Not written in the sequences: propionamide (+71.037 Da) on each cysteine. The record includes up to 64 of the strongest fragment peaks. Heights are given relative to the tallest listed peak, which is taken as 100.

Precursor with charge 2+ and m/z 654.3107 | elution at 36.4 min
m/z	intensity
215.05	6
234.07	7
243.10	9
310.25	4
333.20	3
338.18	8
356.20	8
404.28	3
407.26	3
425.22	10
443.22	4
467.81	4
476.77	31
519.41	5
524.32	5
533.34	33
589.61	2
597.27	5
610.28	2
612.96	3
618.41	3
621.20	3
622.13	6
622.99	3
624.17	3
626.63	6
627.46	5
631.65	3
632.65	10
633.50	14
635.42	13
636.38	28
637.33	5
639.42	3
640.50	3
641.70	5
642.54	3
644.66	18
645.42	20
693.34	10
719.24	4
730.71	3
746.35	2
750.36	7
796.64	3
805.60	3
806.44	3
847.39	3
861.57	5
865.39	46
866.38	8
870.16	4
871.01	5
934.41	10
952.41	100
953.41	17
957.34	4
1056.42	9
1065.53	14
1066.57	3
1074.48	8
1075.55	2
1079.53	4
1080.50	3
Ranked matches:
* ELISN(+0.98)GCDAVSK (confidence 99%)
PTMs: deamidation on N5
Calculated mass: 1306.6075 Da
Precursor neutral mass: 1306.607 Da
Stretches of unproven order: E1-L2, S11-K12
Peak identities: 215.05 a2, 234.07 y2, 243.10 b2, 333.20 y3, 338.18 b3-H2O, 356.20 b3, 404.28 y4, 425.22 b4-H2O, 443.22 b4, 476.77 y9²⁺, 519.41 y5, 533.34 y10²⁺, 597.27 b6-H2O, 645.42 parent-H2O²⁺, 693.34 y6, 750.36 y7, 847.39 y8-H2O, 865.39 y8, 866.38 y8 M+1, 934.41 y9-H2O, 952.41 y9, 953.41 y9 M+1, 957.34 b9-H2O, 1056.42 b10-H2O, 1065.53 y10, 1066.57 y10 M+1, 1074.48 b10, 1075.55 b10 M+1

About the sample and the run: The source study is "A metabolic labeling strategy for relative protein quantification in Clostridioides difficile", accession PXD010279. Organism: Clostridioides difficile 630. Experimental condition: strain: 630Δerm; material: cells; extract: cytosolic protein fraction; medium: brain heart infusion (BHI) complex medium; time: late exponential phase; internal standard: 15N-labelled cells grown on 15N-CDCM. Enzyme: trypsin. Peptides were fragmented with CID and the spectra were recorded on LTQ Orbitrap Velos. The fragment scans are low resolution (about ±0.5 m/z).